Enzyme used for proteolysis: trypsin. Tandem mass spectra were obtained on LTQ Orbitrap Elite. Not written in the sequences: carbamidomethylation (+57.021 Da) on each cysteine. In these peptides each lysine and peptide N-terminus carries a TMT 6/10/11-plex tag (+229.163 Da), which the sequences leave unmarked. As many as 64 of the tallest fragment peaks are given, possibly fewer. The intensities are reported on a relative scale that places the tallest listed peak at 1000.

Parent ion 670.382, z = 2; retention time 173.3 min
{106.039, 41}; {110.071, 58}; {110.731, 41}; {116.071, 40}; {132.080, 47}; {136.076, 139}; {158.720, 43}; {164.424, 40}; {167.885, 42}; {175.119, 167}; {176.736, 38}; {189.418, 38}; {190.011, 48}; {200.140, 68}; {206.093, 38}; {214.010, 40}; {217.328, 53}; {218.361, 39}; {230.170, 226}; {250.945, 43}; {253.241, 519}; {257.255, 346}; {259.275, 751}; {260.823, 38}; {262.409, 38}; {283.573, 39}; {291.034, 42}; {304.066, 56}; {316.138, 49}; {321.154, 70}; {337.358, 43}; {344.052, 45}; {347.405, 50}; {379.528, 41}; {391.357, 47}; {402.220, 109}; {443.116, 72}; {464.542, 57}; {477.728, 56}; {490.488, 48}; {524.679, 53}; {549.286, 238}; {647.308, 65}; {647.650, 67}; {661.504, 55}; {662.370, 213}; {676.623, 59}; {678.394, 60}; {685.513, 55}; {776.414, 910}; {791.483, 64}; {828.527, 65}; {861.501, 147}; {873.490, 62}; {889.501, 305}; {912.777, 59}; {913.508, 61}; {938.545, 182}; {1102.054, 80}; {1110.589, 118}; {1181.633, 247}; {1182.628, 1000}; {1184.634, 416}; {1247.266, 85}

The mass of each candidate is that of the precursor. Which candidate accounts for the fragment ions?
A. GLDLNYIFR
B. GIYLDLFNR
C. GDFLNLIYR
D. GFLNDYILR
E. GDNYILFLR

Option: C; peptide: GDFLNLIYR. Count the b and y ions that match: 1 for A, 1 for B, 9 for C, 2 for D and 3 for E.

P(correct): 99%
Fragment assignments:
ion	m/z
immonium Y	136.076
y(1)	175.119
whole tag	230.170
y(2)-NH3	321.154
b(2)	402.220
b(3)	549.286
b(4)	662.370
y(5)	678.394
b(5)	776.414
y(6)	791.483
a(6)	861.501
b(6)	889.501
y(7)	938.545